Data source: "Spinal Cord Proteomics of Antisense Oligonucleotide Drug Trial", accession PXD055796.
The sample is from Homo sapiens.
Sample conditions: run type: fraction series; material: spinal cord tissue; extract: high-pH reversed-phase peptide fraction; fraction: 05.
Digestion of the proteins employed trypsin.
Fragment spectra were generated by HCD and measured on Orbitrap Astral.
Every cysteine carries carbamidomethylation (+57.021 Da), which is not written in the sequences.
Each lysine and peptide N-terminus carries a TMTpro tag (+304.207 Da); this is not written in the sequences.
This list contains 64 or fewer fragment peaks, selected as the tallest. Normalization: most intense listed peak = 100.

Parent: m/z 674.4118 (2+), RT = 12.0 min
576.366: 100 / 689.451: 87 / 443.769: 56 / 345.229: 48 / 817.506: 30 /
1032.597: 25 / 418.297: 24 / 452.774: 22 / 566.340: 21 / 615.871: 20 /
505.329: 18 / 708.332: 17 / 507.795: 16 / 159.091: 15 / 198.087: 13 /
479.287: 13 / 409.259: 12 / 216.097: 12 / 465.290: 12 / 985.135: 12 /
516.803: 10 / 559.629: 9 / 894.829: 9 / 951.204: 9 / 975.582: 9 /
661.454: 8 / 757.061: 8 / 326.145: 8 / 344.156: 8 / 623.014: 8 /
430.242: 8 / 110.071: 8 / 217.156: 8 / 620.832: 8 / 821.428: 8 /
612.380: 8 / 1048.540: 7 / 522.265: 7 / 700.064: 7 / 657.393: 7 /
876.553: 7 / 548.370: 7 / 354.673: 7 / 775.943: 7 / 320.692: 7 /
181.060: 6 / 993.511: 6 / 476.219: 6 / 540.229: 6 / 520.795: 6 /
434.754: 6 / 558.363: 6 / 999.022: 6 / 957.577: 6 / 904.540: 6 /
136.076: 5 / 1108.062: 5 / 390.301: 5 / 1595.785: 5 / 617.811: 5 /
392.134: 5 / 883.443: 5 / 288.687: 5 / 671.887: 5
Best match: ISALQSAGVVV
Estimated confidence: high
Next best: none close
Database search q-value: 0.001 | Termini: one end was not made by the enzyme | Residues whose order the peaks leave open: none
Fragment ions: 198.087 (int. SAG-H2O) | 216.097 (int. SAG) | 217.156 (y2) | 344.156 (int. QSAG) | 390.301 (a1) | 418.297 (b1) | 505.329 (b2) | 548.370 (a3) | 576.366 (b3) | 661.454 (a4) | 689.451 (b4) | 817.506 (b5) | 904.540 (b6) | 975.582 (b7) | 1032.597 (b8)